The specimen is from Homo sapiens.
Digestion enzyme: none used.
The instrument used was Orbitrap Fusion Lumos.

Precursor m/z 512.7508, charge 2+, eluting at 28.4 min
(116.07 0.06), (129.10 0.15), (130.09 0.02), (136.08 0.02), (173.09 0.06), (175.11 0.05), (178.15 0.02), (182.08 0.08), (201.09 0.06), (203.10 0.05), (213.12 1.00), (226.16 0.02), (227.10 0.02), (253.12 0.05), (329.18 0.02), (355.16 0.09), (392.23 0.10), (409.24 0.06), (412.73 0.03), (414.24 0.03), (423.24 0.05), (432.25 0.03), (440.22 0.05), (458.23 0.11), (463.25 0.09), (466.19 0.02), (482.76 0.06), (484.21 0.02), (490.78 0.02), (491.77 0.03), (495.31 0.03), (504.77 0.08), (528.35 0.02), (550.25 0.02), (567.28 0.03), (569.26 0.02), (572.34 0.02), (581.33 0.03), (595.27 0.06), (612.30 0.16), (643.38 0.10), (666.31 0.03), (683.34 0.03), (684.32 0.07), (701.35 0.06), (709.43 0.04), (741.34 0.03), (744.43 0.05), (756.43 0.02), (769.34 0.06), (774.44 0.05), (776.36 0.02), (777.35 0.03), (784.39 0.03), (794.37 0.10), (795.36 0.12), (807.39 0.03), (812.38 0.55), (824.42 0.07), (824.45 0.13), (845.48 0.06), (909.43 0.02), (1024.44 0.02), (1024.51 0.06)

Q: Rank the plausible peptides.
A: AEKEPEQPP (confident, 99%)

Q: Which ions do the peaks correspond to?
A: 213.12 -> y2, 812.38 -> b7, 795.36 -> b7-NH3, 458.23 -> b4, 794.37 -> b7-H2O, 355.16 -> int. PEQ, 824.42 -> y7, 684.32 -> b6, 201.09 -> b2, 116.07 -> y1, 173.09 -> a2, 440.22 -> b4-H2O, 567.28 -> y5, 784.39 -> a7, 807.39 -> y7-NH3, 666.31 -> b6-H2O, 329.18 -> b3, 227.10 -> int. EP, 484.21 -> int. EPEQ, 909.43 -> b8, 550.25 -> y5-NH3

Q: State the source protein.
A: Lysophosphatidylcholine acyltransferase 1 (LPCAT1, Q8NF37), residues 80 to 88.